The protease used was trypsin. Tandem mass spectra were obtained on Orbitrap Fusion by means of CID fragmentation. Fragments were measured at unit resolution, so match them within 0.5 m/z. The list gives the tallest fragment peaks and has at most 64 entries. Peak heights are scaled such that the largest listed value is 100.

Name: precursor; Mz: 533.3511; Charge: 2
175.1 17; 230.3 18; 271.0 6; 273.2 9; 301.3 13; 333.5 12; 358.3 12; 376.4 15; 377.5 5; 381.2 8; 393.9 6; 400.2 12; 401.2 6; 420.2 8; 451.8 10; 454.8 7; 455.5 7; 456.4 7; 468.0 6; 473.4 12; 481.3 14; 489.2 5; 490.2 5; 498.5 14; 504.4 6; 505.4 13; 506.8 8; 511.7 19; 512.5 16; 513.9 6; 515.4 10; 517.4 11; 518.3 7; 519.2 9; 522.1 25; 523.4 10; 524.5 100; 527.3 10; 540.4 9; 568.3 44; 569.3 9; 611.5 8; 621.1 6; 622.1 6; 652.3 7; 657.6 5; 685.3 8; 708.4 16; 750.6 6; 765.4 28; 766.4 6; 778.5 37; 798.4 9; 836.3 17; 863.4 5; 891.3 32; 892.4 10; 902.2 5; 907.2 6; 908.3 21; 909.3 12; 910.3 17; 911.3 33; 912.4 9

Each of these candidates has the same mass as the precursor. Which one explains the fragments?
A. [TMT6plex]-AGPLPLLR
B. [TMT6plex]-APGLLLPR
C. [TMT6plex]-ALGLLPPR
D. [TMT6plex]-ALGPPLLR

A

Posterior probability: 0.99
Explained peaks: 175.1: y1+, 498.5: y4+, 611.5: y5+, 708.4: y6+, 765.4: y7+, 301.3: b1+, 358.3: b2+, 568.3: b4+, 778.5: b6+, 891.3: b7+, 481.3: y4-NH3+, 273.2: a1+, 750.6: a6+, 524.5: p-H2O++, 569.3: b4+ iso1, 766.4: y7+ iso1, 892.4: b7+ iso1